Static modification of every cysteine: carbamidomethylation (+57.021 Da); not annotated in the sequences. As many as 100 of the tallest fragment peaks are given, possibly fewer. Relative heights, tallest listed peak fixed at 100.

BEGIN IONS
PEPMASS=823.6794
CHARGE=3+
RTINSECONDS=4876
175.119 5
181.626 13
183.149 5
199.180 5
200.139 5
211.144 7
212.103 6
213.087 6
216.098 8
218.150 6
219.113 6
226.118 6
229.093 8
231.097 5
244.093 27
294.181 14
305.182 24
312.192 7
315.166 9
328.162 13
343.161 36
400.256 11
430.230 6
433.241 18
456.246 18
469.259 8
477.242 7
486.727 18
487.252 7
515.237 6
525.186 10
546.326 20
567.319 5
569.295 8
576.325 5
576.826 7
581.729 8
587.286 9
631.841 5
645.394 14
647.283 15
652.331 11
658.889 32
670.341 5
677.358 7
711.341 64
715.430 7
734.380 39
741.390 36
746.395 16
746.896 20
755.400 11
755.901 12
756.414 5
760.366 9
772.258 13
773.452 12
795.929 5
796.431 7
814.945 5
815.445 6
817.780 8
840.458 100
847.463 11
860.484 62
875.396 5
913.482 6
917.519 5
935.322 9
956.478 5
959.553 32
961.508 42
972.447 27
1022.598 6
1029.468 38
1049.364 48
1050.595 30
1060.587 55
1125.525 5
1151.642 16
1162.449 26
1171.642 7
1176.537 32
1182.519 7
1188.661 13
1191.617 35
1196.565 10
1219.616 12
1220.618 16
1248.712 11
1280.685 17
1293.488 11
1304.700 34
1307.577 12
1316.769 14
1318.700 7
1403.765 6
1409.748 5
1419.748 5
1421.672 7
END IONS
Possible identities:
  DMHGDSEYNIMFGPDICGPGT[+27.9949]K [fairly high]
PTMs: formylation on T21 | Molecular formula: C104H153N27O37S3 | Monoisotopic mass: 2468.0083 Da | Neutral mass: 2468.016 Da
Explained peaks: 430.230 -> y4; 487.252 -> y5 +G; 647.283 -> y6 +C; 760.366 -> y7 +I; 875.396 -> y8 +D; 972.447 -> y9 +P; 486.727 -> y9^2+; 1029.468 -> y10 +G; 515.237 -> y10^2+; 1176.537 -> y11 +F; 1307.577 -> y12 +M; 772.258 -> b7; 935.322 -> b8 +Y; 1049.364 -> b9 +N; 525.186 -> b9^2+; 1162.449 -> b10 +I; 581.729 -> b10^2+; 1293.488 -> b11 +M; 315.166 -> y3-H2O; 212.103 -> int GPG

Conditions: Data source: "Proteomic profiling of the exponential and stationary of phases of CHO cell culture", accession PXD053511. Material from Cricetulus griseus was analysed. Conditions of this sample: strain: CHO-K1GS (non-antibody producing); material: cell pellet; medium: CD FortiCHO with 4 mM L-glutamine; treatment: cycloheximide before harvest; dose: 100 µg/ml for 5 min; time: 96 h (exponential phase). Proteolysis was carried out with trypsin. MS/MS on Orbitrap Eclipse, fragmentation by HCD.